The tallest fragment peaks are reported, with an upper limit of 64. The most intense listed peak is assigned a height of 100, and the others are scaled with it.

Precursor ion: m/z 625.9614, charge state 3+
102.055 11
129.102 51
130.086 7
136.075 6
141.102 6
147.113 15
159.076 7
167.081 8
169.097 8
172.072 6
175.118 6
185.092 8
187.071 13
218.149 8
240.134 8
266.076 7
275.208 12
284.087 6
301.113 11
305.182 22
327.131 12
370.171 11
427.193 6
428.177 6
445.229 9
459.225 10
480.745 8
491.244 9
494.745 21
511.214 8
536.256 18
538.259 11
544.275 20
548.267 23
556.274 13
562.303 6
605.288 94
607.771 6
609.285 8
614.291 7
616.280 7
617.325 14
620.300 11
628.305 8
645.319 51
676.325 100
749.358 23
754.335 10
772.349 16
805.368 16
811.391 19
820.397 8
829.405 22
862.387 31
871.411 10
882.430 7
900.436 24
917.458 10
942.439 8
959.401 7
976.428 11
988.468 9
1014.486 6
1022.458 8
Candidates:
* KAGGTETPSANGEAGGGESAK | confident, 99%
Error: +0.9 ppm | Matched intensity: 70% | Bond coverage: 13 of 20 | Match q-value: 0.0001 | Protein: DnaJ homolog subfamily B member 12 (Dnajb12, Q9QYI4) | Protein positions: 73-93 | Protein's organism: Mus musculus | Residues whose order the peaks leave open: K1-E6, P8-S9, G17-E18
Peak annotations: E immonium (102.055); y1-H2O (129.102); y1-NH3 (130.086); y1 (147.113); int GT (159.076); int PS-H2O (167.081); int NG (172.072); int PS (185.092); int GE (187.071); y2 (218.149); b3-NH3 (240.134); int NGE (301.113); y3 (305.182); int PSAN (370.171); int PSANG (427.193); y5 (491.244); b12(2+) (536.256); b6 (544.275); y6 (548.267); y7 (605.288); y14-NH3(2+) (607.771); y14(2+) (616.280); a7 (617.325); b7 (645.319); y8 (676.325); y9 (805.368); b9-H2O (811.391); b9 (829.405); y10 (862.387); b10-H2O (882.430); b10 (900.436); y11-NH3 (959.401); y11 (976.428); b11 (1014.486)

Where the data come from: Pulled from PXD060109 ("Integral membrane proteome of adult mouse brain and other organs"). The biological material was derived from Mus musculus. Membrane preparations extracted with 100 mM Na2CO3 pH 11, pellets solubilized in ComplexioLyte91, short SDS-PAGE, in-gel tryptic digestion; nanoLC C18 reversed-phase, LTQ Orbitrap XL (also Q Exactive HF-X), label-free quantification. Sample details: genotype: wild type; material: intestine; extract: integral membrane fraction (carbonate-extracted); time: adult. The protease used was trypsin.